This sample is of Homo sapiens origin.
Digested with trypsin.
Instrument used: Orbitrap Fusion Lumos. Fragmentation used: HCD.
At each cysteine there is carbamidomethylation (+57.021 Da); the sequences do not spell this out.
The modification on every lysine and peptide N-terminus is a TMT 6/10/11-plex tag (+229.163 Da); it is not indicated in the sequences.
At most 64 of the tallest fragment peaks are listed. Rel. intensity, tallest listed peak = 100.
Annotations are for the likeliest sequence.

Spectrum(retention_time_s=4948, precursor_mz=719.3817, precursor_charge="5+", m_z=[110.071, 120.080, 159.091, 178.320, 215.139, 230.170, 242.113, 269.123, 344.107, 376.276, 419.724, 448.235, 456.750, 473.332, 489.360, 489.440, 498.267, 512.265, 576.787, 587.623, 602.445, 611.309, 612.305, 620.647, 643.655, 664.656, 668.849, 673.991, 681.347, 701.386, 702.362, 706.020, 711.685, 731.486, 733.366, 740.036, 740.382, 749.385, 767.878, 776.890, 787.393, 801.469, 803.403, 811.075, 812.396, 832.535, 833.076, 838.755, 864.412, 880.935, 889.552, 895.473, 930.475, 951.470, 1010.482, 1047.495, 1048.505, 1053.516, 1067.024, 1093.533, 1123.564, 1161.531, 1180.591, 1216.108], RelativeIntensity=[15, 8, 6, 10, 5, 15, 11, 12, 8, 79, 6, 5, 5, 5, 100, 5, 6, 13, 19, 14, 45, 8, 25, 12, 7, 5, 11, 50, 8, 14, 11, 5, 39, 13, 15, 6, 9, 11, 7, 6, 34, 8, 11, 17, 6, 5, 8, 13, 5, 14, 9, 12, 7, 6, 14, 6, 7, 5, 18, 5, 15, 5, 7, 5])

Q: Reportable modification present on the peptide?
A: Negative.

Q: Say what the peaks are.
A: 110.071 imm(H), 159.091 imm(W), 230.170 tag ion, 376.276 y(1), 419.724 b(5)^2, 448.235 b(6)^2, 489.360 y(2), 512.265 b(7)^2, 576.787 b(8)^2, 587.623 b(14)^3, 602.445 y(3), 612.305 b(9)^2, 620.647 b(15)^3, 668.849 b(10)^2, 673.991 b(16)^3, 701.386 b(4), 711.685 b(17)^3, 731.486 y(4), 733.366 b(11)^2, 749.385 b(18)^3, 767.878 b(12)-H2O^2, 776.890 b(12)^2, 787.393 b(19)^3, 803.403 b(13)-H2O^2, 811.075 b(20)^3, 812.396 b(13)^2, 832.535 y(5), 880.935 b(14)^2, 889.552 y(6), 895.473 b(6), 930.475 b(15)^2, 1010.482 b(16)^2, 1067.024 b(17)^2, 1123.564 b(18)^2, 1180.591 b(19)^2, 1216.108 b(20)^2

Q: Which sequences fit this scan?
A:
1. LWGDHGQEALESAHVCLINATATGTEILK, 0.99